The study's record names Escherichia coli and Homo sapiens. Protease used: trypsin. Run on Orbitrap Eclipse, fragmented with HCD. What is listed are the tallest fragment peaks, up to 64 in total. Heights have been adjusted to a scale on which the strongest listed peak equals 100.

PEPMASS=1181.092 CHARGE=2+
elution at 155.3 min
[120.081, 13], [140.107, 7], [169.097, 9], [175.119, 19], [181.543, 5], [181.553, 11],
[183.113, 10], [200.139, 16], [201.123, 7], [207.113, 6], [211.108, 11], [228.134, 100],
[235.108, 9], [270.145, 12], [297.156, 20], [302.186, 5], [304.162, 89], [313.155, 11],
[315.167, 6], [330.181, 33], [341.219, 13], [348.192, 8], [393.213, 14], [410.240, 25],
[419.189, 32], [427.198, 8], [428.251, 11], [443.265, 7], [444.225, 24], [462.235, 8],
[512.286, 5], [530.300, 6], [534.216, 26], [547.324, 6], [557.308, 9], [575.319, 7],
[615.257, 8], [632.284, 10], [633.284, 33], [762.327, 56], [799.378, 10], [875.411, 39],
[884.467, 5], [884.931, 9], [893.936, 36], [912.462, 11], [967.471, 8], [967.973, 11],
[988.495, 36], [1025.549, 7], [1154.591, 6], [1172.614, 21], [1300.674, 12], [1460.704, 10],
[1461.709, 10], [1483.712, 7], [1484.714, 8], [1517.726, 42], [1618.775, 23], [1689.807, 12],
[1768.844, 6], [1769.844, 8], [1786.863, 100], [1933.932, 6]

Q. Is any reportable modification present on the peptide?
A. Yes, it carries carbamidomethylation on C10 and propionylation on K12.

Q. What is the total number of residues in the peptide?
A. A total of 20 residues.

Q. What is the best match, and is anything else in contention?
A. LNISFPATGC[+57.0215]QK[+56.0262]LIEVDDER [90%]

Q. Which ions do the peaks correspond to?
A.
immonium F	120.081
internal PA	169.097
y1	175.119
internal IS-H2O	183.113
a2	200.139
internal IS	201.123
internal SF-CO	207.113
b2-NH3	211.108
b2	228.134
internal SF	235.108
internal PAT	270.145
internal NIS-H2O	297.156
y2	304.162
internal NIS	315.167
internal ISF-H2O	330.181
b3	341.219
internal ISF	348.192
b4-H2O	410.240
y3	419.189
b4	428.251
internal NISF	462.235
y4	534.216
a5	547.324
b5-H2O	557.308
b5	575.319
internal PATGC[+57.0215]Q	615.257
y5	633.284
y6	762.327
y7	875.411
y15-H2O^2	884.931
y15^2	893.936
y16^2	967.471
y16^2 isotope	967.973
y8	988.495
y9	1172.614
y10	1300.674
y11	1460.704
y11 isotope	1461.709
y12	1517.726
y13	1618.775
y14	1689.807
y15-H2O	1768.844
y15-NH3	1769.844
y15	1786.863
y16	1933.932

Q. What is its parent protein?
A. Small ribosomal subunit protein eS6 (RPS6, P62753, Homo sapiens), residues 3 to 22.

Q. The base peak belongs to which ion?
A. m/z 228.134 is identified as b2, representing the first 2 residues (LN), charge 1+.